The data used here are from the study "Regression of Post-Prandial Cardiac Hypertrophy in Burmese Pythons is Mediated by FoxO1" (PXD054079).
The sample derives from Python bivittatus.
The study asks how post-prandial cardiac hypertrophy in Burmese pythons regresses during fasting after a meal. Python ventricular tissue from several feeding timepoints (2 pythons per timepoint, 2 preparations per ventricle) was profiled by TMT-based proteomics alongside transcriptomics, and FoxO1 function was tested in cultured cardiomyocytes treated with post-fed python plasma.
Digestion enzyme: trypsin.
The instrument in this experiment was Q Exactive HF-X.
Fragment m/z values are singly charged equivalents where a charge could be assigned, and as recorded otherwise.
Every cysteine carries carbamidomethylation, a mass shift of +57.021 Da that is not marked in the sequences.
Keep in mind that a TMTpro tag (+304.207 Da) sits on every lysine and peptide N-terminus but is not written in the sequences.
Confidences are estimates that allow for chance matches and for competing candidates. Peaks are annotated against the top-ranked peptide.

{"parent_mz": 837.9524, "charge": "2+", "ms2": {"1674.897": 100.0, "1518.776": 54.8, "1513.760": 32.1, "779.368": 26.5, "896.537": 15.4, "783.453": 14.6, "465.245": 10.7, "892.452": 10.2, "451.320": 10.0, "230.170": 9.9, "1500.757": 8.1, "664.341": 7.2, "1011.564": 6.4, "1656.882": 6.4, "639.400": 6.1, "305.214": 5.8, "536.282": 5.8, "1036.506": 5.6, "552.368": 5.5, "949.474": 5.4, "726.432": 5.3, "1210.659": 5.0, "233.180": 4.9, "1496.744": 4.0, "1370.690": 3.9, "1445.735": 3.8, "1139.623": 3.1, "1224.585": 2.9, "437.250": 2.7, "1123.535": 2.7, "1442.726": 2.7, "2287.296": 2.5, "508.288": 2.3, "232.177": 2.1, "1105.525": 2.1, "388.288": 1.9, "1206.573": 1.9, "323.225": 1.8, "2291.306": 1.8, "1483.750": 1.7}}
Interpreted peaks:
- 451.32: y1 +K
- 552.37: y2 +T
- 639.40: y3 +S
- 726.43: y4 +S
- 783.45: y5 +G
- 896.54: y6 +L
- 1011.56: y7 +D
- 1139.62: y8 +Q
- 1210.66: y9 +A
- 465.25: b1 +C
- 536.28: b2 +A
- 664.34: b3 +Q
- 779.37: b4 +D
- 892.45: b5 +L
- 949.47: b6 +G
- 1036.51: b7 +S
- 1123.54: b8 +S
- 1224.59: b9 +T
- 1105.53: b8-H2O
- 1206.57: b9-H2O
- 437.25: a1
- 508.29: a2
- 1674.90: prec
- 305.21: whole tag
Interpretation: CAQDLGSSTK
Estimated probability: 0.99
Elemental formula: C57[13C]14H121N15[15N]4O24S; Calculated monoisotopic mass: 1673.8904 Da; Intensity explained: 65%; Cleavages seen: 9 of 9; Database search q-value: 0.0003; Residues the ladder does not order: none